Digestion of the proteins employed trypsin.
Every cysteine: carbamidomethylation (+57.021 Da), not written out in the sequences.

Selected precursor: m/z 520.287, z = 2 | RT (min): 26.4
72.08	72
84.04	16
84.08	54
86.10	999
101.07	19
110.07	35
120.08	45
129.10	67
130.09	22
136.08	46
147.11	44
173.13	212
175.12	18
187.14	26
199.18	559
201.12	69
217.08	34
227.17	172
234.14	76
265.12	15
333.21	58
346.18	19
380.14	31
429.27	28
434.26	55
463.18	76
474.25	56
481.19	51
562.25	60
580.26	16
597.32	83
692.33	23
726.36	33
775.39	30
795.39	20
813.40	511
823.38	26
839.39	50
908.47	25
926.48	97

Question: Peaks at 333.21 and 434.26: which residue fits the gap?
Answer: It works out to 101.05, which fits threonine (T) (residue mass 101.05).

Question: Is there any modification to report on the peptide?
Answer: Nope.

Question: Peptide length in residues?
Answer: Number of residues: 9.

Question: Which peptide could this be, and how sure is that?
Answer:
* ILSEYTVSK (prob. 99%)

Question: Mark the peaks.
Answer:
immonium L/I: 86.10
a2: 199.18
y7: 813.40
int. LS-CO: 173.13
b2: 227.17
y8: 926.48
y5: 597.32
y2: 234.14
immonium V: 72.08
int. LS: 201.12
y1-H2O: 129.10
y3: 333.21
y4: 434.26
immonium K-NH3: 84.08
int. SEYT: 481.19
immonium Y: 136.08
y1: 147.11
int. SE: 217.08
y6: 726.36
int. SEY: 380.14
y8-H2O: 908.47
y1-NH3: 130.09
y7-H2O: 795.39
immonium E-H2O: 84.04
int. YT: 265.12